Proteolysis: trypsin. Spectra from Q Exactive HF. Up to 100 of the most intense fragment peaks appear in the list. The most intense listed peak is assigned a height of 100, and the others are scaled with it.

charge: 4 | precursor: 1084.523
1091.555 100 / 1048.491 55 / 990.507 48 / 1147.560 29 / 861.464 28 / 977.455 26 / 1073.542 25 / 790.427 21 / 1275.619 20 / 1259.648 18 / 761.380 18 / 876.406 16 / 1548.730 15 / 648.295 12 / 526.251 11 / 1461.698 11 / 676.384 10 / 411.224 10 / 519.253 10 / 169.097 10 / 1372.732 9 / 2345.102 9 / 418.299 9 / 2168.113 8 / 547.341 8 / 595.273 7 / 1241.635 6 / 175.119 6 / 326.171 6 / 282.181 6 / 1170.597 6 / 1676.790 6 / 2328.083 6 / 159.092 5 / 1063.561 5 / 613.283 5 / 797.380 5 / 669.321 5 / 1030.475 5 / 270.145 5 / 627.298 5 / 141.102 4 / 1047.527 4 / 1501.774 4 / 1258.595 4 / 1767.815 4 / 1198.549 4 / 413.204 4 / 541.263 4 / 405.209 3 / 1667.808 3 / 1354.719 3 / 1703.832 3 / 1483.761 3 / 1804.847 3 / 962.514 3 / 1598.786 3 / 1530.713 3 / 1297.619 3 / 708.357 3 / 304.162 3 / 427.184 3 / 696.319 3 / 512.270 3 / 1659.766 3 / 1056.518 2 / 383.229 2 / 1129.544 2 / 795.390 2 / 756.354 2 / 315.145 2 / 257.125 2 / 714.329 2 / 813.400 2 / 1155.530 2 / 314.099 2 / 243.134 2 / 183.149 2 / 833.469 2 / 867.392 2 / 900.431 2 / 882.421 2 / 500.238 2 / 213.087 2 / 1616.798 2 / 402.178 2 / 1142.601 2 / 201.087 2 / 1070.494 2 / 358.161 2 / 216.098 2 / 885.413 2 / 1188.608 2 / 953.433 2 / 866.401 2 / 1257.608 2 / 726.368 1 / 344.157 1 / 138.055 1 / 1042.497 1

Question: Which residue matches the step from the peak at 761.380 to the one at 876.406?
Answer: A residue mass of 115.027, that of aspartate (D), matches the observed gap of 115.026.

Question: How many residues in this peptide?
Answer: Number of residues: 36.

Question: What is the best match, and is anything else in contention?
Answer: [TMTpro]-IEENAETPALEDSLSSPLDSQQQSWQVATDIENTER, 0.99

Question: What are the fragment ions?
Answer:
- internal PA-CO, 141.10
- Imm-W, 159.09
- internal PA, 169.10
- y1, 175.12
- internal AE, 201.09
- internal SQ, 216.10
- internal LE, 243.13
- internal QQ, 257.13
- internal TPA, 270.15
- internal PAL, 282.18
- y2, 304.16
- internal WQ, 315.15
- internal PLD, 326.17
- internal SQQ, 344.16
- internal LED, 358.16
- internal TPAL, 383.23
- internal QSW, 402.18
- y3, 405.21
- internal PALE, 411.22
- internal SPLD, 413.20
- b1, 418.30
- y4, 519.25
- internal PALED, 526.25
- internal PLDSQ, 541.26
- b2, 547.34
- internal PALEDS, 613.28
- y5, 648.30
- internal PLDSQQ, 669.32
- b3, 676.38
- y6, 761.38
- b4, 790.43
- a5, 833.47
- b5, 861.46
- y7, 876.41
- a6, 962.51
- y8, 977.46
- b6, 990.51
- y9-H2O, 1030.48
- y9, 1048.49
- a7, 1063.56
- b7-H2O, 1073.54
- b7, 1091.56
- y10-H2O, 1129.54
- y10, 1147.56
- b8-H2O, 1170.60
- b8, 1188.61
- b9-H2O, 1241.64
- y11-H2O, 1257.61
- y11-NH3, 1258.60
- b9, 1259.65
- y11, 1275.62
- b10-H2O, 1354.72
- b10, 1372.73
- y12, 1461.70
- b11-H2O, 1483.76
- b11, 1501.77
- y13-H2O, 1530.71
- y13, 1548.73
- b12-H2O, 1598.79
- b12, 1616.80
- y14-NH3, 1659.77
- y14, 1676.79
- b13, 1703.83
- y15, 1804.85
- y20-NH3, 2328.08
- y20, 2345.10

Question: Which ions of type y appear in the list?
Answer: y1, y2, y3, y4, y5, y6, y7, y8, y9, y10, y11, y12, y13, y14, y15 and y20.

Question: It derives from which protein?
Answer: Regulator of G-protein signaling 7-binding protein (Rgs7bp, Q5FVH8), residues 169 to 204.

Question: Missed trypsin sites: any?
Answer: No missed sites.